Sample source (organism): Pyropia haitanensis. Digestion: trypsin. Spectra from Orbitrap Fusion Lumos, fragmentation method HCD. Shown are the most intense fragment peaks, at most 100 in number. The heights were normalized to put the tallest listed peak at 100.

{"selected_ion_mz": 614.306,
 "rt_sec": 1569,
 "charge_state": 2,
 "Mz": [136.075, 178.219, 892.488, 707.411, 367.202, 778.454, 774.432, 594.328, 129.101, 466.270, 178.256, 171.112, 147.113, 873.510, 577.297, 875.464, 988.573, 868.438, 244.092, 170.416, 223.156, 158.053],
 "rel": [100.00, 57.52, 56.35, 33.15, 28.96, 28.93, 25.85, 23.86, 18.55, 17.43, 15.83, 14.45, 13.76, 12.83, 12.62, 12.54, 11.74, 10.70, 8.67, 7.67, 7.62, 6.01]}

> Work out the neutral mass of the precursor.
The m/z less the proton mass (1.00728), all multiplied by 2, is 1226.597 Da.

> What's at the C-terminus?
K (lysine).

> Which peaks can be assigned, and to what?
147.11 y1 +K; 367.20 y3 +GY; 466.27 y4 +V; 594.33 y5 +Q; 707.41 y6 +I; 778.45 y7 +A; 892.49 y8 +N; 129.10 y1-H2O; 577.30 y5-NH3; 875.46 y8-NH3; 136.08 Y immonium

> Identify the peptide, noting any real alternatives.
DGYNAIQVGYK (near certain)

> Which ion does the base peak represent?
The peak at m/z 136.075 comes from Y immonium, that is, the immonium ion of tyrosine.

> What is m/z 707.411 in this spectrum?
m/z 707.411 is y6: the last 6 residues (IQVGYK), charge 1+.

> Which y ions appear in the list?
y1, y3, y4, y5, y6, y7 and y8.